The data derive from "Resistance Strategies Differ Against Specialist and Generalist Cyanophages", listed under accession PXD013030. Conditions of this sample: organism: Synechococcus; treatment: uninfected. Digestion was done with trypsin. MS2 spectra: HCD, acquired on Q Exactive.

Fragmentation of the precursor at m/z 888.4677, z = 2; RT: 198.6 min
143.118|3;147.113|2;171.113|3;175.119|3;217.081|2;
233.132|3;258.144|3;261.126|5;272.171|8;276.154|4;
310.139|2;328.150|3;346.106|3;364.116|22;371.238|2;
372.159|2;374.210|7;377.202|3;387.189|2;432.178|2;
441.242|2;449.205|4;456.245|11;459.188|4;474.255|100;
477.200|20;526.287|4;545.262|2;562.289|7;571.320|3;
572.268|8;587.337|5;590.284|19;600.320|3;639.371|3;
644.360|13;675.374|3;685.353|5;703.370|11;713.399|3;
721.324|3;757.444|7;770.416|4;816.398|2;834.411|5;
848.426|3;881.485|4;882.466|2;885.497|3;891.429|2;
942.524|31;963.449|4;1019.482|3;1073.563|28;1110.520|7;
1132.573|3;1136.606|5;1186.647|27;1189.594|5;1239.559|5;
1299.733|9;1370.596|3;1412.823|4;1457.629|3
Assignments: y4 (474.255), y9 (942.524), y10 (1073.563), y11 (1186.647), b3 (364.116), b4 (477.200), b5 (590.284), y6 (644.360), y4-H2O (456.245), b6 (703.370), y12 (1299.733), b5-H2O (572.268), y7 (757.444), a5 (562.289), int. M(ox)LL (374.210), y5 (587.337), b11 (1189.594), int. M(ox)L (261.126), b6-H2O (685.353), b7 (834.411), a4 (449.205), b4-H2O (459.188), y2 (276.154), b5-CH4SO (526.287), y13 (1412.823), y3 (377.202), int. PTE (328.150), b10 (1132.573), b6-CH4SO (639.371), a6 (675.374), b9 (1019.482), y2-H2O (258.144), int. M(ox)L-CO (233.132), y8 (885.497), b3-H2O (346.106), y1 (147.113), b7-H2O (816.398), int. PTE-H2O (310.139), b8 (891.429), b2 (217.081)
Match: SEM(ox)LLLMGQLGIPTEK [confident, 99%]
PTMs: oxidation on M3
Formula: C77H134N18O25S2
Monoisotopic mass: 1774.9209 Da
Bonds covered: 14 of 15
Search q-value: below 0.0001
Neutral mass: 1774.921 Da
Residues the ladder does not order: S1-E2
Looks chimeric with: GIFSMEFDNYAEVPR, 2+, precursor 887.91. Ions: b2 (171.113), y1 (175.119), y2 (272.171), y3 (371.238), y5 (571.320), y7 (848.426), y8 (963.449), y9 (1110.520), y10 (1239.559), y11 (1370.596), y12 (1457.629)